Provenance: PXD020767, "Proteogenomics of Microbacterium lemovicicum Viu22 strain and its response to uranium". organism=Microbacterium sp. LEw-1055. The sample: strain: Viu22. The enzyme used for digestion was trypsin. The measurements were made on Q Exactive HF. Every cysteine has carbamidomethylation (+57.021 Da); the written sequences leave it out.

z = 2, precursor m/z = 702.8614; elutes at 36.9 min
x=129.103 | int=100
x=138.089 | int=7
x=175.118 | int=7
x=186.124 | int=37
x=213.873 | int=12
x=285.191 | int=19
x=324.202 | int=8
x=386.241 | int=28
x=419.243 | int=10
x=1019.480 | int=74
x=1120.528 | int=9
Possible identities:
1) VGKTPSETADLMR (0.90)
Modifications: none; Calculated mass: 1403.7079 Da; Error: +0.3 ppm; Share of listed intensity explained: 91%; Cleavages seen: 4 of 12; From protein: Succinate--CoA ligase [ADP-forming] subunit alpha (sucD, A0AAJ5VD31); Precursor neutral mass: 1403.708 Da; Stretches of unproven order: V1-K3, P5-D10, L11-M12
Peak identities: y1 175.12, y3 419.24, y9 1019.48, y10 1120.53, b3 285.19, b4 386.24, a2 129.10, internal-GK 186.12